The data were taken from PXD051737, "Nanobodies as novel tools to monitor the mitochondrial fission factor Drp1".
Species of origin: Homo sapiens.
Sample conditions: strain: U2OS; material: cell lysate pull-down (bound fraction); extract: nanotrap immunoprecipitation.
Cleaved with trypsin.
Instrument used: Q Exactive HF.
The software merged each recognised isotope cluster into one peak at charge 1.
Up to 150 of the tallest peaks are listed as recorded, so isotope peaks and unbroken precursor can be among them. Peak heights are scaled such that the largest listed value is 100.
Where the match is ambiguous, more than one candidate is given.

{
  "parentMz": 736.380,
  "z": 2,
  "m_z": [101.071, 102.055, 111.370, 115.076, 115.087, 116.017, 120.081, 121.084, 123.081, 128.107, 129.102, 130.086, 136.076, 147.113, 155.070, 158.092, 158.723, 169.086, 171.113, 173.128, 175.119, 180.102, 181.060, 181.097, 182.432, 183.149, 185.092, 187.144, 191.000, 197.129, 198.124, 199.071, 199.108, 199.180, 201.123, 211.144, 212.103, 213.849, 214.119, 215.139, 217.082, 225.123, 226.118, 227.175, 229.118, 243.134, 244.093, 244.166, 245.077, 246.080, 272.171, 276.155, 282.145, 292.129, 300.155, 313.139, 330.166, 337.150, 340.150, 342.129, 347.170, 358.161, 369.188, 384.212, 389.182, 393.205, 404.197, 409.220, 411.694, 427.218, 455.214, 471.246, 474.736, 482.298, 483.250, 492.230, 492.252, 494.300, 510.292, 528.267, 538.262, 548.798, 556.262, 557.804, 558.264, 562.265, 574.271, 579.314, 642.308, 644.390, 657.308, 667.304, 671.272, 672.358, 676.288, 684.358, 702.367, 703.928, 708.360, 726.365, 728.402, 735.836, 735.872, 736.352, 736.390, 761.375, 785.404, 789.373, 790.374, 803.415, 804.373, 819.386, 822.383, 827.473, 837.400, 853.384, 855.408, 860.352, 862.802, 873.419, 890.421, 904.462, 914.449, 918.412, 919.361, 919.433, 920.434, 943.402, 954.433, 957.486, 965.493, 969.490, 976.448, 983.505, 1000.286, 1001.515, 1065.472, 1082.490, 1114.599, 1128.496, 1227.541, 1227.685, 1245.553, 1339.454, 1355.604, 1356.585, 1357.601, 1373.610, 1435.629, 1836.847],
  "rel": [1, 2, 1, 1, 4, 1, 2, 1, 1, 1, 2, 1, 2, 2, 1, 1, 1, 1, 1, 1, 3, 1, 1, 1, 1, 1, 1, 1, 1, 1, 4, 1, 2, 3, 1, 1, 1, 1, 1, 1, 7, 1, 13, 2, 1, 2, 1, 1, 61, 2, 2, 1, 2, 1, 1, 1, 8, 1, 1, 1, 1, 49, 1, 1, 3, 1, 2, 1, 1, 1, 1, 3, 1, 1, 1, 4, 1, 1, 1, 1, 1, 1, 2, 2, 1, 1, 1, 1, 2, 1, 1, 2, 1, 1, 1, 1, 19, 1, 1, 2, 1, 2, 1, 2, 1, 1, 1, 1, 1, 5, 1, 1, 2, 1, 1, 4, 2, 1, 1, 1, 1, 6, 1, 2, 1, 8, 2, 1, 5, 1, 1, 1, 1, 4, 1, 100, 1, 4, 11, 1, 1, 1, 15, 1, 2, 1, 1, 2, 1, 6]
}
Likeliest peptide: DEILPTTPISEQ[Deamidated]K (very high, 99%)
Modified residues: deamidation on Q12
Monoisotopic mass: 1470.7454 Da
Share of listed intensity explained: 68%
Bond coverage: 9 of 12
Protein: Small ribosomal subunit protein uS3 (RPS3, P23396)
Location: 215-227
Neutral mass: 1470.745 Da
Interpreted peaks:
102.055 → immonium E
129.102 → y1-H2O
130.086 → y1-NH3
147.113 → y1
171.113 → internal PT-CO
173.128 → internal IS-CO
181.097 → internal PT-H2O
183.149 → internal LP-CO
199.108 → internal PT
199.180 → internal IL-CO
201.123 → internal IS
211.144 → internal LP
215.139 → internal EI-CO
217.082 → a2
225.123 → internal EI-H2O
227.175 → internal IL
243.134 → internal EI
245.077 → b2
246.080 → b2 13C
276.155 → y2
282.145 → internal PTT-H2O
300.155 → internal PTT
330.166 → a3
340.150 → b3-H2O
358.161 → b3
393.205 → y7-H2O++
427.218 → internal PISE
471.246 → b4
492.230 → y4
492.252 → y9-H2O++
510.292 → internal PTTPI
548.798 → y10-H2O++
556.262 → internal PISEQ[Deamidated]
557.804 → y10++
684.358 → y6-H2O
702.367 → y6
785.404 → y7-H2O
803.415 → y7
904.462 → y8
983.505 → y9-H2O
1001.515 → y9
1114.599 → y10
1227.685 → y11